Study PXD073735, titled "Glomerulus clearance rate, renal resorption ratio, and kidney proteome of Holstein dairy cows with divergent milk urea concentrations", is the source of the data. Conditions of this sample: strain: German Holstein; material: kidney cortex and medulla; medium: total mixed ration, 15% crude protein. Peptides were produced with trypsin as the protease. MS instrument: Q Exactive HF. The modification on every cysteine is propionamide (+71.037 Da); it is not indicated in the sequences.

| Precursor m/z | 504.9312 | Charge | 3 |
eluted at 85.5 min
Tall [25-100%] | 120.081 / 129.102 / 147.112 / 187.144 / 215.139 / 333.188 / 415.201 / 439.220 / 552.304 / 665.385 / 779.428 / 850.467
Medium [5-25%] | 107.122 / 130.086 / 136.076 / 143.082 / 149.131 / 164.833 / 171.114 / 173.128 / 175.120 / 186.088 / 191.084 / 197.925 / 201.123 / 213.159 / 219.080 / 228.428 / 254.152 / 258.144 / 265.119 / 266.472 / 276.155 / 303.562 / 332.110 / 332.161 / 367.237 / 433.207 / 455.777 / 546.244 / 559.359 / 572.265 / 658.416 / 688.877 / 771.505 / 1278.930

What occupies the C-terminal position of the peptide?
K (lysine).

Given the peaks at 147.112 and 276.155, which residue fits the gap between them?
The gap comes to 129.043. The residue that fits is glutamate (E), residue mass 129.043.

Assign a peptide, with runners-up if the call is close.
TLMSMVANLLYEK (confident)

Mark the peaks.
y1 147.112 | y2 276.155 | y3 439.220 | y4 552.304 | y5 665.385 | y6 779.428 | y7 850.467 | b2 215.139 | b4 433.207 | y1-H2O 129.102 | y1-NH3 130.086 | y2-H2O 258.144 | b4-H2O 415.201 | b5-H2O 546.244 | a2 187.144 | internal VA 171.114 | internal AN 186.088 | internal MS-CO 191.084 | internal MS 219.080 | internal LMS 332.161 | immonium Y 136.076

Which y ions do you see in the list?
y1, y2, y3, y4, y5, y6 and y7.

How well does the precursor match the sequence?
The calculated m/z is 504.9315, so the error is -0.7 ppm.

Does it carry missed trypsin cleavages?
No, none.